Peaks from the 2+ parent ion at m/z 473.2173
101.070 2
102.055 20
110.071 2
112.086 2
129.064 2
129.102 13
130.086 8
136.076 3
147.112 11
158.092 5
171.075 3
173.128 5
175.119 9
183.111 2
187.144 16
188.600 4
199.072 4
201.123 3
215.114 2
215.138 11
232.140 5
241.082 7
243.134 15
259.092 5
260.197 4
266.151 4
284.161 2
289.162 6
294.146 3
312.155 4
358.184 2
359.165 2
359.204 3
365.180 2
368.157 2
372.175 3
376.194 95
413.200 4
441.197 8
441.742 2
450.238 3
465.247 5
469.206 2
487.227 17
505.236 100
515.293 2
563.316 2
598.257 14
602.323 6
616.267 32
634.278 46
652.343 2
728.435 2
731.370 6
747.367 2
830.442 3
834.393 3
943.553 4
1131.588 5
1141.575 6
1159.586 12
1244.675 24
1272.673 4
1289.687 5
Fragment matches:
147.112  y1
747.367  y6
834.393  y7
199.072  b2
129.102  y1-18
130.086  y1-17
365.180  y6-18^2
171.075  a2
101.070  imm(Q)
102.055  imm(E)
112.086  imm(R-17)
Sequences that fit: {"[-17.0265]-QSEEDARK": 0.60, "FNYSGSGGR at M+1": 0.05}
Different peptides fit this precursor.
Neutral mass: 944.420 Da

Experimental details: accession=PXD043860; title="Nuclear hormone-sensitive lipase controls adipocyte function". The sample was prepared from Homo sapiens. The proteins were cleaved with trypsin. MS used: Q Exactive. These are deconvoluted peaks, so an ion of higher charge, the precursor included, can appear at its 1+ m/z.